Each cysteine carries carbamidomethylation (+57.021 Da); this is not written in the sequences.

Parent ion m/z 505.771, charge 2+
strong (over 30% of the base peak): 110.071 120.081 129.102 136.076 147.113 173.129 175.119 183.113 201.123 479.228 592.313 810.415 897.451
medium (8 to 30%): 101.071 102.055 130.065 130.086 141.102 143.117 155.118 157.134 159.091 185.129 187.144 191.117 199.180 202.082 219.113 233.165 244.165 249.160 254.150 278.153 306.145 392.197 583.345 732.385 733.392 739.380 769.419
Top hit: LSAFLSNMK
Estimated probability: 99%
Alternatives: none
Modifications: none
Formula: C45H75N11O13S
Theoretical neutral mass: 1009.5267 Da
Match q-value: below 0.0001
Stretches of unproven order: none
Annotated peaks: immonium F at 120.08, y1-H2O at 129.10, y1-NH3 at 130.09, y1 at 147.11, a2 at 173.13, b2-H2O at 183.11, int. AF-CO at 191.12, b2 at 201.12, int. SN at 202.08, int. AF at 219.11, a3 at 244.17, b3-H2O at 254.15, y2 at 278.15, int. SAF at 306.15, y3 at 392.20, y4 at 479.23, y5 at 592.31, b7 at 733.39, y6 at 739.38, y7 at 810.42, y8 at 897.45

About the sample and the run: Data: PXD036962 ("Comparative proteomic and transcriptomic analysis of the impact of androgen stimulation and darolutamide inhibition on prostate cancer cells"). Organism(s): Homo sapiens. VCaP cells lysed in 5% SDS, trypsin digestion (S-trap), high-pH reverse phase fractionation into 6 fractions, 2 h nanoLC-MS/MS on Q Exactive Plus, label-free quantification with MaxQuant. Recorded for this sample: strain: VCaP; material: prostate cancer cell line. Peptides were produced with trypsin as the protease. MS/MS on Q Exactive Plus, fragmentation by HCD.